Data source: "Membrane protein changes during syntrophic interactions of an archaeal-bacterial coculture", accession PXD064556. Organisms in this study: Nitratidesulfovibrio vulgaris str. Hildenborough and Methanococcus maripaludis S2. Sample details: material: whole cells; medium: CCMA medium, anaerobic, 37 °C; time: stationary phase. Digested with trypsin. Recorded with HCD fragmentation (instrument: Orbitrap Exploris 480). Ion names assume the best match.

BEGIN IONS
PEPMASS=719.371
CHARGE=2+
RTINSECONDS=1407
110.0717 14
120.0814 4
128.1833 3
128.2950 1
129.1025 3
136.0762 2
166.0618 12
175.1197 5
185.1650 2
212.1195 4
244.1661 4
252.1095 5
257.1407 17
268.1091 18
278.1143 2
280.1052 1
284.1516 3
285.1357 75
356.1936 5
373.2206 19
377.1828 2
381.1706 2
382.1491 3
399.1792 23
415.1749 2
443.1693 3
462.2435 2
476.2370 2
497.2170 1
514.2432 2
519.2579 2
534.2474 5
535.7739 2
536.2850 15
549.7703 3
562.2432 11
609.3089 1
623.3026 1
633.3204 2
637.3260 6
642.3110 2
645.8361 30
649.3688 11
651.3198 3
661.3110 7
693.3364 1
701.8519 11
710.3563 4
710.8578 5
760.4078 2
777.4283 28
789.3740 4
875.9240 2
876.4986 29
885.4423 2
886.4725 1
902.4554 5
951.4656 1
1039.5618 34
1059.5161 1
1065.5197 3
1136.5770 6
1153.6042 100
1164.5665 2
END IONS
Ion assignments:
y1 175.1197
y3 373.2206
y4 536.2850
y5 649.3688
y6 777.4283
y7 876.4986
y8 1039.5618
y9 1153.6042
y10++ 645.8361
b2 285.1357
b3 399.1792
b4 562.2432
b5 661.3110
b6 789.3740
b7 902.4554
b8 1065.5197
y3-NH3 356.1936
y4-NH3 519.2579
y6-NH3 760.4078
y9-NH3 1136.5770
y10-NH3++ 637.3260
b3-H2O 381.1706
b3-NH3 382.1491
b10-H2O++ 623.3026
a2 257.1407
a4 534.2474
a5 633.3204
precursor-NH3++ 710.8578
int(HN) 252.1095
int(NY) 278.1143
int(NYV) 377.1828
int(HNY) 415.1749
int(HNYV) 514.2432
imm H 110.0717
imm F 120.0814
imm Y 136.0762
Assignment: FHNYVQLYPTR - near certain
Modifications: none
Theoretical neutral mass: 1436.7201 Da
Intensity explained: 83%
Bonds covered: 9 of 10
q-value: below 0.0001
Protein match: DUF2193 domain-containing protein (MMP0961, Q6LYM9)
Protein's organism: Methanococcus maripaludis
Measured neutral mass: 1436.727 Da